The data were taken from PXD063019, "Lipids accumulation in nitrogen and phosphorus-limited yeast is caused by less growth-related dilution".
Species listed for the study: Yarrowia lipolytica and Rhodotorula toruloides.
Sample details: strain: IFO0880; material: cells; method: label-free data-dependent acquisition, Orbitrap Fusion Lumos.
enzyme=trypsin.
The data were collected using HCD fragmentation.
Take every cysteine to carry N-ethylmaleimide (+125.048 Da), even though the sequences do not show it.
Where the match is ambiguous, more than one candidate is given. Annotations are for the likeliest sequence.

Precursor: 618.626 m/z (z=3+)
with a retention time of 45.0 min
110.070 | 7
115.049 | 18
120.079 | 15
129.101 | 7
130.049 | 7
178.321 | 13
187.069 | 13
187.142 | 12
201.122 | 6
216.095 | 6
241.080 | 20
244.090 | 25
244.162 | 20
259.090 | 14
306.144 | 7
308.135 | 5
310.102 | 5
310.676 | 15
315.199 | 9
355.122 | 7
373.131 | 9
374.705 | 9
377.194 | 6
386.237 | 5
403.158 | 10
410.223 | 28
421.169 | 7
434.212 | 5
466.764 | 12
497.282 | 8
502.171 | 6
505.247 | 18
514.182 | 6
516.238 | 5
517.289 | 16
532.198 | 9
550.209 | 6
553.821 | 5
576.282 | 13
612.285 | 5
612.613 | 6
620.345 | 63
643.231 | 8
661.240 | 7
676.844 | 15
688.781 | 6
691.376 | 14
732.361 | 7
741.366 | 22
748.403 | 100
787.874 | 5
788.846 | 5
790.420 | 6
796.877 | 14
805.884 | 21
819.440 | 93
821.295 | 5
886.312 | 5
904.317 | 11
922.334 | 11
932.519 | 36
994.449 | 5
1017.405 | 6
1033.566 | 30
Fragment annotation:
y2 +PK	244.162
y3 +A	315.199
y4 +A	386.237
y6 +PH	620.345
y6(2+)	310.676
y7 +A	691.376
y8 +G	748.403
y8(2+)	374.705
y9 +A	819.440
y9(2+)	410.223
y10 +L	932.519
y10(2+)	466.764
y11 +T	1033.566
y11(2+)	517.289
y14(2+) +DGF	676.844
y15(2+) +E	741.366
y16(2+) +E	805.884
b2 +GG	115.049
b3 +E	244.090
b4 +E	373.131
b5 +E	502.171
b9	922.334
y1-H2O	129.101
y15-H2O(2+)	732.361
y16-H2O(2+)	796.877
b4-H2O	355.122
b9-H2O	904.317
b10-H2O	1017.405
a3	216.095
parent-H2O(3+)	612.613
internal GE	187.069
internal EE-H2O	241.080
internal EE	259.090
internal GFT	306.144
internal DGFT	421.169
imm H	110.070
imm F	120.079
Hits:
* GGEEEDGFTLAGAPHAAPK	99%
Modified residues: none; Matched intensity: 79%; Backbone bonds with an ion: 13 of 18; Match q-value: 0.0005; Precursor neutral mass: 1852.856 Da; Order not fixed by the main ion series: D6-F8, P14-H15, P18-K19